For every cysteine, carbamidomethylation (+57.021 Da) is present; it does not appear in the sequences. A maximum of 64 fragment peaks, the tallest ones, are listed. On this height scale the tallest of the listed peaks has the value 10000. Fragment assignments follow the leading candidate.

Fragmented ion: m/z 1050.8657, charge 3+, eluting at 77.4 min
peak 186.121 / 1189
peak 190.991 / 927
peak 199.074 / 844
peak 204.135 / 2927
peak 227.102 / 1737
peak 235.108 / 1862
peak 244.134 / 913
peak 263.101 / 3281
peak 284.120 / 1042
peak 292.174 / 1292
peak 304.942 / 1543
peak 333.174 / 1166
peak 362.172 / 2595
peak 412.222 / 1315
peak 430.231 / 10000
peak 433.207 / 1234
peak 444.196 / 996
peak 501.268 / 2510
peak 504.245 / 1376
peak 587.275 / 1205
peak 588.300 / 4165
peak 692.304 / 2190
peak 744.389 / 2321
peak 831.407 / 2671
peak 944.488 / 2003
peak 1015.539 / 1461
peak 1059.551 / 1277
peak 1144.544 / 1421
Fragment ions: 204.135 [y2], 227.102 [int. PE], 235.108 [a2], 263.101 [b2], 333.174 [y3], 362.172 [b3], 412.222 [y4-H2O], 430.231 [y4], 433.207 [b4], 501.268 [y5], 504.245 [b5], 587.275 [b6-H2O], 588.300 [y6], 744.389 [y8], 831.407 [y9], 944.488 [y10], 1015.539 [y11], 1059.551 [b11]
Candidate peptides:
1) DFVAATGANLVTVDAAETFLEALSGVSAPEGK: probable, 90%
Modified residues: none | Elemental formula: C139H220N34O49 | Share of listed intensity explained: 78% | Bonds covered: 14 of 31 | Measured neutral mass: 3149.575 Da | Stretches of unproven order: D1-F2, T6-V11, T12-E21, G25-V26, G31-K32

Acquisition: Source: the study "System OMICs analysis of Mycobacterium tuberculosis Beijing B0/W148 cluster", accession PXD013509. The sample derives from Mycobacterium tuberculosis. Experimental condition: material: cells; medium: Middlebrook 7H9 with OADC; extract: whole-cell lysate, in-gel trypsin digest. Cleaved with trypsin. The mass spectrometer was Q Exactive.